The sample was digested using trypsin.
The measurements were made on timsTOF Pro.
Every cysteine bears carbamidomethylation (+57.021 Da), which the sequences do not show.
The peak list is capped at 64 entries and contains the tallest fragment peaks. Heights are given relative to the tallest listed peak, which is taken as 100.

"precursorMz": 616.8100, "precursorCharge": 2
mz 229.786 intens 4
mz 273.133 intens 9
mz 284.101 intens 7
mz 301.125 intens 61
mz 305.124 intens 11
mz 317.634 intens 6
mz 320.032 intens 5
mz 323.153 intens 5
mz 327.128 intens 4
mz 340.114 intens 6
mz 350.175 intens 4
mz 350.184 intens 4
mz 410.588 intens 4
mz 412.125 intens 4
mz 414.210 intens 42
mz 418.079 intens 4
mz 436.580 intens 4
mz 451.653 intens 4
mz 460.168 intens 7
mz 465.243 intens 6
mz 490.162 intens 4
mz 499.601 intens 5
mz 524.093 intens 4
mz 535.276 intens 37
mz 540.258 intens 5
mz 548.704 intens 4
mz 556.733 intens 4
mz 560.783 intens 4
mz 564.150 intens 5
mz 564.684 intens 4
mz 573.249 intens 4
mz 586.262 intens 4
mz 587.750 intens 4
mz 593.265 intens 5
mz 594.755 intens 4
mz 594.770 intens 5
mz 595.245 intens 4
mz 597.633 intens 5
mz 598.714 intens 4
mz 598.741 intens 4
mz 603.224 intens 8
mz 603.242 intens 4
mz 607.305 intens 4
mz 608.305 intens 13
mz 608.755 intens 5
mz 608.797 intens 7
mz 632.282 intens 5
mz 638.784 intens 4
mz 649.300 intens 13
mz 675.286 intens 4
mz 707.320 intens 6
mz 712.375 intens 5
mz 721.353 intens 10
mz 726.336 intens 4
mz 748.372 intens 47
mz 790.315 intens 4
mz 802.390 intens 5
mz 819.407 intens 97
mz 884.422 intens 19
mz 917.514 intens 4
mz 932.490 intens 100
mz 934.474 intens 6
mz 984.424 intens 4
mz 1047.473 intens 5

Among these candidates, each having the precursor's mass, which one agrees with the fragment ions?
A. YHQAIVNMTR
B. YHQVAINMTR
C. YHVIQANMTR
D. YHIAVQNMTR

Option D. Matched ions (b and y): 4 for A, 4 for B, 4 for C and 8 for D.

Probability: 99%
Annotation:
y(8) 932.490
y(7) 819.407
b(2) 301.125
y(6) 748.372
b(3) 414.210
y(9) 2+ 535.276
parent-NH3 2+ 608.305
y(5) 649.300
a(2) 273.133
y(7)-NH3 802.390
y(5)-NH3 632.282
b(6) 712.375